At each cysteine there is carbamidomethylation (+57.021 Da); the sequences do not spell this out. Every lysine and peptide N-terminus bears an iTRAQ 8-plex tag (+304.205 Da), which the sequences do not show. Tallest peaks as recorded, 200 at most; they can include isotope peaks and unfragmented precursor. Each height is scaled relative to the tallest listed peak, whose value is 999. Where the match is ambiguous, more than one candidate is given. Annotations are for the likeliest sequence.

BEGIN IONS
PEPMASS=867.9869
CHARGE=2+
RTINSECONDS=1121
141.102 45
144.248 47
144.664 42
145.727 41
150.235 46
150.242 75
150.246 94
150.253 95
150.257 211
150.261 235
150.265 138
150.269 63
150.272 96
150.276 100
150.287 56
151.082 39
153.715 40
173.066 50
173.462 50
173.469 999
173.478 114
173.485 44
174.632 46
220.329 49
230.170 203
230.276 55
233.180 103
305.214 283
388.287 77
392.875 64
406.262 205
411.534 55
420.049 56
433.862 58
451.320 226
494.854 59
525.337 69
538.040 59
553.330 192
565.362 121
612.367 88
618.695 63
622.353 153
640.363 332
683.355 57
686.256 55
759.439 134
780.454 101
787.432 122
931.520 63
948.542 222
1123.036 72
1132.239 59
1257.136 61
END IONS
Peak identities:
- 305.21: cleaved tag
- 406.26: b1
- 451.32: y1
- 525.34: a2
- 553.33: b2
- 565.36: y2
- 612.37: a3
- 622.35: b3-H2O
- 640.36: b3
- 759.44: a4
- 780.45: y4
- 787.43: b4
- 931.52: y6-NH3
- 948.54: y6
Plausible peptides:
- TFSFPASQNK [confident, 99%]
Calculated monoisotopic mass: 1733.9562 Da
Precursor mass error: +1.8 ppm
Protein: Hexokinase-2 (HXK2, P04807)
Observed mass: 1733.959 Da

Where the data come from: The sample was taken from Saccharomyces cerevisiae. The protease used was trypsin. Ion dissociation was performed by HCD.